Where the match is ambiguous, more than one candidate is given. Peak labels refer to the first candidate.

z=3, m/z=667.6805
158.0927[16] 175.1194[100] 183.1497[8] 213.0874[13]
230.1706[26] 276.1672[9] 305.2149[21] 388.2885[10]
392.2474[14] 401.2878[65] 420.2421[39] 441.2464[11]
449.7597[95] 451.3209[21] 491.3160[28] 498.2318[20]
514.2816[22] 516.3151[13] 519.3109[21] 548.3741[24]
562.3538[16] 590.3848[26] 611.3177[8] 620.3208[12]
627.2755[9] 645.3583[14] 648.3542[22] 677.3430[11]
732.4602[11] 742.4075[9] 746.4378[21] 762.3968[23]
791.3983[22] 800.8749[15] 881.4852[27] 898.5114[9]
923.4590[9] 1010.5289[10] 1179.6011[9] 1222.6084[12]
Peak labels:
175.1194 y(1) +R
401.2878 y(3) +LL
516.3151 y(4) +D
645.3583 y(5) +E
898.5114 y(7) +PR
449.7597 y(7) 2+
514.2816 y(8) 2+ +E
620.3208 y(10) 2+ +PD
677.3430 y(11) 2+ +N
791.3983 y(13) 2+ +VE
420.2421 b(1) +(tmtpro)-D
519.3109 b(2) +V
648.3542 b(3) +E
762.3968 b(4) +N
800.8749 b(11) 2+
158.0927 y(1)-NH3
881.4852 y(7)-NH3
441.2464 y(7)-NH3 2+
1010.5289 y(8)-NH3
1222.6084 y(10)-NH3
611.3177 y(10)-H2O 2+
392.2474 a(1)
491.3160 a(2)
213.0874 int. PD
498.2318 int. DEPR
305.2149 tag ion
First choice: (tmtpro)-DVENPDEPREDLLR (99%)
Monoisotopic mass: 2000.0135 Da; Bonds covered: 10 of 13; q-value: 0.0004; Protein's organism: Rattus norvegicus; Residues the ladder does not order: P5-D6, P8-R9

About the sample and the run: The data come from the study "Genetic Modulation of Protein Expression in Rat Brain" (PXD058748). Source organism: Rattus norvegicus. Conditions of this sample: material: whole brain. Digest: trypsin. Peptides were fragmented with HCD and the spectra were recorded on Orbitrap Fusion.